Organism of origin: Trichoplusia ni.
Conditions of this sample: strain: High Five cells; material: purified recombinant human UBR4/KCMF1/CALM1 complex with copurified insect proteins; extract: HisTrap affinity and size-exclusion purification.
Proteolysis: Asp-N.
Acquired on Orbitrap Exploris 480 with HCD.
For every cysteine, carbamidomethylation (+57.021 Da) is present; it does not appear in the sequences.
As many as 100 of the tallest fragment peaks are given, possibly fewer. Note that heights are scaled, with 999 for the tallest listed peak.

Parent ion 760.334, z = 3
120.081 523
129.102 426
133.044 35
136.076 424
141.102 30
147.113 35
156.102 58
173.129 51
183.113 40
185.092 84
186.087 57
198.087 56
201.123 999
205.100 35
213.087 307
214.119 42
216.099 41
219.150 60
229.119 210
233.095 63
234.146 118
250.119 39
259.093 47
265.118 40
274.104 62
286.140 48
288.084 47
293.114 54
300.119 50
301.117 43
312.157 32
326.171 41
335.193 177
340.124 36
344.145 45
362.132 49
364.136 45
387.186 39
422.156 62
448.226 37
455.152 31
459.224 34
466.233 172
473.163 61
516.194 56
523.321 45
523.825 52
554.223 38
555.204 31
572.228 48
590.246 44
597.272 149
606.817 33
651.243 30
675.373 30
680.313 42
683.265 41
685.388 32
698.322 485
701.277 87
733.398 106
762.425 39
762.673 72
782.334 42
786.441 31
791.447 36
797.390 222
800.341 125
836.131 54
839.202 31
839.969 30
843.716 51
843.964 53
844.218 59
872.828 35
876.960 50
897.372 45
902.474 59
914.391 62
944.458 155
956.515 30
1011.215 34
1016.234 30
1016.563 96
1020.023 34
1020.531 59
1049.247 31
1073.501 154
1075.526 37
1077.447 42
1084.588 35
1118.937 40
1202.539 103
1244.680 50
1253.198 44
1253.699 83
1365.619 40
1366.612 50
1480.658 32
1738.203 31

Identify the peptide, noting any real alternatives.
DIDGDGQVNYEEFVTMMTSK
Est. probability: 0.99

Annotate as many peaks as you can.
[(147.11, "y1"), (234.15, "y2"), (335.19, "y3"), (466.23, "y4"), (597.27, "y5"), (698.32, "y6"), (797.39, "y7"), (944.46, "y8"), (1073.50, "y9"), (1202.54, "y10"), (1365.62, "y11"), (229.12, "b2"), (344.15, "b3"), (516.19, "b5"), (701.28, "b7"), (800.34, "b8"), (914.39, "b9"), (1077.45, "b10"), (129.10, "y1-H2O"), (448.23, "y4-H2O"), (680.31, "y6-H2O"), (555.20, "b6-H2O"), (683.27, "b7-H2O"), (782.33, "b8-H2O"), (201.12, "a2"), (186.09, "internal GQ"), (205.10, "internal TM-CO"), (214.12, "internal VN"), (233.10, "internal TM"), (259.09, "internal EE"), (265.12, "internal YE-CO"), (286.14, "internal IDG"), (288.08, "internal DGD"), (293.11, "internal YE"), (301.12, "internal DGQ"), (364.14, "internal TMM"), (422.16, "internal YEE"), (120.08, "imm. F"), (136.08, "imm. Y"), (1366.61, "y11 13C")]